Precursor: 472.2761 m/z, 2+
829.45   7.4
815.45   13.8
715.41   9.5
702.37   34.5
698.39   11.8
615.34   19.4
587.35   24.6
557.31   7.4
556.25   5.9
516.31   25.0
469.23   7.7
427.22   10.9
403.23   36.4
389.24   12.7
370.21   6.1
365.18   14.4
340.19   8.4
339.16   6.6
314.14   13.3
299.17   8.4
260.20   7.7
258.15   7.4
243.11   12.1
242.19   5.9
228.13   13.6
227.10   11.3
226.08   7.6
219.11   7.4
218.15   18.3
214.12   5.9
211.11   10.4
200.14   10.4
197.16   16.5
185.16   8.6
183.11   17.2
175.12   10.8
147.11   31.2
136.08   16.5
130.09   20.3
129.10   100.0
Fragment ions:
y(1)-H2O: 129.10
y(1)-NH3: 130.09
y(1): 147.11
b(2): 242.19
y(2)-H2O: 258.15
int SPE: 314.14
int PEL: 340.19
y(3): 389.24
int ISPE: 427.22
int PELE: 469.23
y(5): 615.34
y(6): 702.37
y(7): 815.45
Proposed sequence: KISPELEK
Estimated confidence: confident
Elemental formula: C42H74N10O14
Theoretical neutral mass: 942.5386 Da
Share of listed intensity explained: 46%
Bonds covered: 5 of 7
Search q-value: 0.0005
Observed mass: 942.538 Da
Residues whose order the peaks leave open: P4-E5, L6-E7

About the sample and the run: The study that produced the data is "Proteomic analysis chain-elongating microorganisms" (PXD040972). Recorded for this sample: organism: Clostridium kluyveri-dominated enrichment culture; material: cell pellet; medium: mineral medium. enzyme=trypsin. Instrument used: Q Exactive. Fragmentation used: HCD.